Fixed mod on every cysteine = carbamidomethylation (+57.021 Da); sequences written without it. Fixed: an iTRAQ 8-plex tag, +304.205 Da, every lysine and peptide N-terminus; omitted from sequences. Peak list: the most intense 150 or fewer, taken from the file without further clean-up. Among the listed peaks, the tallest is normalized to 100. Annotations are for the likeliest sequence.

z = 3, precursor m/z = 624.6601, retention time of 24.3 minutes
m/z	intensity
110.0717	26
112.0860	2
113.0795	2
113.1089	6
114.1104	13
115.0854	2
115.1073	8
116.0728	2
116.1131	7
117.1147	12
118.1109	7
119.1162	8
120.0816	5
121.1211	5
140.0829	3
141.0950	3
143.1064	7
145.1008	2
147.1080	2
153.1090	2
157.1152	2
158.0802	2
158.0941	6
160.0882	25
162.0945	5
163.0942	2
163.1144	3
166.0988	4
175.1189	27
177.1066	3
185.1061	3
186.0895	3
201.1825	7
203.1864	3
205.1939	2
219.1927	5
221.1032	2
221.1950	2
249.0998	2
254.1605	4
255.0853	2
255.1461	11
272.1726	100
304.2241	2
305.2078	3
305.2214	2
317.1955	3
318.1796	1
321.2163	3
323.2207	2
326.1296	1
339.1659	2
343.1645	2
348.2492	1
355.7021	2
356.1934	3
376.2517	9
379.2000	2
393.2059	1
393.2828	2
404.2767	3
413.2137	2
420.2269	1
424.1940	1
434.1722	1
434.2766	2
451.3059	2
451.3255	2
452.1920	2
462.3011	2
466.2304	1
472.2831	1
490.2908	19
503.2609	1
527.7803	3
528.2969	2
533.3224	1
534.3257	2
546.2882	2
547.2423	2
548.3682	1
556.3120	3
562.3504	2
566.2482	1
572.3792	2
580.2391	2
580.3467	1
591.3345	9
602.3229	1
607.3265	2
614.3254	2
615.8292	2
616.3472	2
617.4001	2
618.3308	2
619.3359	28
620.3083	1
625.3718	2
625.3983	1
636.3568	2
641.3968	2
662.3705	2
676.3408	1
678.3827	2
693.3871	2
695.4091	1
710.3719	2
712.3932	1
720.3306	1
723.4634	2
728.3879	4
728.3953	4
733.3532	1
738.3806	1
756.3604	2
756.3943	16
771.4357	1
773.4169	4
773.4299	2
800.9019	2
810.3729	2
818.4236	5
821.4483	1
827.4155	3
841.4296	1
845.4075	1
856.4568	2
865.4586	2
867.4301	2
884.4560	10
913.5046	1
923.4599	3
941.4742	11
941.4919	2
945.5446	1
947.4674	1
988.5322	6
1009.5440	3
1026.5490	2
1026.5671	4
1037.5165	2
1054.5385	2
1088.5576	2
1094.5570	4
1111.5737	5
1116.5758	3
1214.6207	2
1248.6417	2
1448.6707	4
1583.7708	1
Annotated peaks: imm. H at 110.0717 | imm. R-NH3 at 112.0860 | reporter ion at 113.1089 | reporter ion at 114.1104 | reporter ion at 115.1073 | reporter ion at 116.1131 | reporter ion at 117.1147 | reporter ion at 118.1109 | reporter ion at 119.1162 | reporter ion at 121.1211 | y1-NH3 at 158.0941 | y1 at 175.1189 | y2-H2O at 254.1605 | y2-NH3 at 255.1461 | y2 at 272.1726 | internal-IGF at 318.1796 | a1 at 348.2492 | internal-QGIG at 356.1934 | b1 at 376.2517 | internal-EHQG at 452.1920 | a2 at 462.3011 | b2-H2O at 472.2831 | b2 at 490.2908 | b7^2 at 527.7803 | a3 at 591.3345 | y5 at 614.3254 | b3 at 619.3359 | a4 at 728.3953 | b4-H2O at 738.3806 | b4 at 756.3943 | b12^2 at 800.9019 | y7 at 818.4236 | a5 at 856.4568 | b5-NH3 at 867.4301 | b5 at 884.4560 | y8-H2O at 913.5046 | b6-H2O at 923.4599 | b6 at 941.4742 | y9 at 988.5322 | a7 at 1026.5671 | b7-NH3 at 1037.5165 | b7 at 1054.5385 | b8-NH3 at 1094.5570 | b8 at 1111.5737 | y10 at 1116.5758 | b12-NH3 at 1583.7708
Best match: ANEHQGIGFLNDPR - 99%
Modified residues: only the fixed ones | Chemical formula: C74[13C]7H126N25[15N]O25 | Calculated mass: 1870.9593 Da | Mass error: -0.4 ppm | Cleavages seen: 11 of 13 | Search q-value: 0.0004 | Taxon: Mus musculus | Neutral mass: 1870.958 Da | Residues whose order the peaks leave open: L10-D12

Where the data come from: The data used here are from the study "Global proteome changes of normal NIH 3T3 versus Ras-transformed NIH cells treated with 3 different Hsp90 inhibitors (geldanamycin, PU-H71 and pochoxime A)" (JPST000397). The sample was prepared from Mus musculus. Cleavage enzyme: trypsin. These spectra were measured on TripleTOF 5600.